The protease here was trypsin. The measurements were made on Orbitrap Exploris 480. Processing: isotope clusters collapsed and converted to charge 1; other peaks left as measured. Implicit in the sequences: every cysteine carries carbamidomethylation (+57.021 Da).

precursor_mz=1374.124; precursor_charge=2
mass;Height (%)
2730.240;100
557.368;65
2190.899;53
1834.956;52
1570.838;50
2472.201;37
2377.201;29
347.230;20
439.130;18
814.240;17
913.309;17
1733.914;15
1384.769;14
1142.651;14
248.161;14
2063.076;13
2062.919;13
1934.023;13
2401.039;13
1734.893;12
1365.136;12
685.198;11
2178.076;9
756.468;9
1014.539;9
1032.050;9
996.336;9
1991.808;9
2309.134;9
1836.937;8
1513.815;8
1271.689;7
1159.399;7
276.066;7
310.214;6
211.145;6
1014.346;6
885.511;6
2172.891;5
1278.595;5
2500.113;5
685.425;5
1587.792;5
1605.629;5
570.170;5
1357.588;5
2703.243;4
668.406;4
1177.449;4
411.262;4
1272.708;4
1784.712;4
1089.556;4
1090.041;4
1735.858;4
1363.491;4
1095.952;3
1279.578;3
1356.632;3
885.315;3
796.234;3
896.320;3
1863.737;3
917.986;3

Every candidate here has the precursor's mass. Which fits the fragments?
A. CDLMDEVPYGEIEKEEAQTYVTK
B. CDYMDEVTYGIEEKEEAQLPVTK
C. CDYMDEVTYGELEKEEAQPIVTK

C = CDYMDEVTYGELEKEEAQPIVTK. Matching b and y ions: 6 for A, 34 for B and 36 for C.

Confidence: 99%
Peak annotations:
248.161 → y2
347.230 → y3
557.368 → y5
685.425 → y6
756.468 → y7
885.511 → y8
1014.539 → y9
1142.651 → y10
1271.689 → y11
1384.769 → y12
1513.815 → y13
1570.838 → y14
1733.914 → y15
1834.956 → y16
917.986 → y16++
1934.023 → y17
2063.076 → y18
1032.050 → y18++
2178.076 → y19
1089.556 → y19++
2309.134 → y20
2472.201 → y21
276.066 → b2
439.130 → b3
570.170 → b4
685.198 → b5
814.240 → b6
913.309 → b7
1014.346 → b8
1363.491 → b11
1605.629 → b13
1991.808 → b16
2190.899 → b18
1095.952 → b18++
2401.039 → b20
2500.113 → b21
668.406 → y6-NH3
796.234 → b6-H2O
996.336 → b8-H2O
1159.399 → b9-H2O
2172.891 → b18-H2O
885.315 → a7
1365.136 → parent-H2O++
211.145 → int(PI)
310.214 → int(PIV)
411.262 → int(PIVT)